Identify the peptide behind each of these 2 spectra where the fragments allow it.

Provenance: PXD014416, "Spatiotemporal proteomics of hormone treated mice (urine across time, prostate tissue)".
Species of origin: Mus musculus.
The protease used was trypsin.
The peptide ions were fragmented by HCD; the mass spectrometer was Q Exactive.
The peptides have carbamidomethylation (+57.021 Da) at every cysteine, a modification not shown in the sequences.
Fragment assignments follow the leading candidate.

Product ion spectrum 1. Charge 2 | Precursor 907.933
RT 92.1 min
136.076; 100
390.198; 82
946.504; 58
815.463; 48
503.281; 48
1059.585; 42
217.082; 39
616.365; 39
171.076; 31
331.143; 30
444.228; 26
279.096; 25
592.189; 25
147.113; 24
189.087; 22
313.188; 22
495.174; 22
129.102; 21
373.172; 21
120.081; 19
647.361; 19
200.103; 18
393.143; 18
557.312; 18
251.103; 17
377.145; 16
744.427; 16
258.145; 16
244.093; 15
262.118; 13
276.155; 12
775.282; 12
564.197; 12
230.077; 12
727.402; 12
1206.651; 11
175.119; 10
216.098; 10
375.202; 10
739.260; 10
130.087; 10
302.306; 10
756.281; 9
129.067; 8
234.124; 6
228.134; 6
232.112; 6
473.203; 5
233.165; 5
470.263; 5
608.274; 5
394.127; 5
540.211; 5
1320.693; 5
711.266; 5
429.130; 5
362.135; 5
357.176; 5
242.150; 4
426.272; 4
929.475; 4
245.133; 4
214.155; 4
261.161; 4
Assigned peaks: Imm-F = 120.081, y(1)-H2O+ = 129.102, y(1)-NH3+ = 130.087, Imm-Y = 136.076, y(1)+ = 147.113, a(2)+ = 189.087, int. AQ = 200.103, int. QL-CO = 214.155, int. NE-CO = 216.098, b(2)+ = 217.082, int. IN = 228.134, int. DN = 230.077, int. FL-CO = 233.165, int. NF-CO = 234.124, int. QL = 242.150, int. NE = 244.093, int. LM = 245.133, int. DY-CO = 251.103, y(2)-H2O+ = 258.145, int. FL = 261.161, int. NF = 262.118, y(2)+ = 276.155, int. DY = 279.096, int. AQL = 313.188, int. MAQ = 331.143, int. INE = 357.176, b(3)-H2O+ = 362.135, y(3)-NH3+ = 373.172, int. NFL = 375.202, int. DNF = 377.145, y(3)+ = 390.198, int. YDN = 393.143, int. DYD = 394.127, int. AQLI = 426.272, int. LMAQ = 444.228, int. LINE = 470.263, b(4)+ = 495.174, y(4)+ = 503.281, int. YDNF = 540.211, b(5)-NH3+ = 592.189, y(5)+ = 616.365, y(6)-NH3+ = 727.402, b(6)-NH3+ = 739.260, y(6)+ = 744.427, b(6)+ = 756.281, y(7)+ = 815.463, y(8)-NH3+ = 929.475, y(8)+ = 946.504, y(9)+ = 1059.585, y(10)+ = 1206.651, y(11)+ = 1320.693
Call: TDYDNFLMAQLINEK 75%

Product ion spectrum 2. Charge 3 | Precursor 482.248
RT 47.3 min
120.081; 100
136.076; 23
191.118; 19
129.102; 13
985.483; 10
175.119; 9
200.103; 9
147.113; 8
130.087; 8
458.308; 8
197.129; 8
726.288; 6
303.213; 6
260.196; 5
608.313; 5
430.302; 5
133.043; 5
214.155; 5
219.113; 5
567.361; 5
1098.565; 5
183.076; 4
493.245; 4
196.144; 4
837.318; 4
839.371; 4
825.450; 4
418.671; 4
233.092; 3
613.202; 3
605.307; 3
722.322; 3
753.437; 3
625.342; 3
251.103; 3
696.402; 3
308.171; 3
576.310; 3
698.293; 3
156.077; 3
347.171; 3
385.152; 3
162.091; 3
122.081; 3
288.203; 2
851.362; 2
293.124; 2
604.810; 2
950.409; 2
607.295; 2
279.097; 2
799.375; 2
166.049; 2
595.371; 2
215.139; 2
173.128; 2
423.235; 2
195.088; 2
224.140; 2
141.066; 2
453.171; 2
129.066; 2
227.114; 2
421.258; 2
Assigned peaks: Imm-F = 120.081, Imm-C(cam) = 133.043, y(1)+ = 175.119, a(2)+ = 191.118, int. HG = 195.088, int. AQ = 200.103, b(2)+ = 219.113, y(2)+ = 288.203, int. HGI = 308.171, b(3)+ = 347.171, int. HGIL = 421.258, y(4)+ = 458.308, y(8)++ = 493.245, y(5)+ = 595.371, y(10)-H2O++ = 604.810, y(10)-NH3++ = 605.307, y(6)+ = 696.402, y(7)+ = 825.450, y(8)+ = 985.483, y(9)+ = 1098.565
Call: FAQLCETHGILR 75%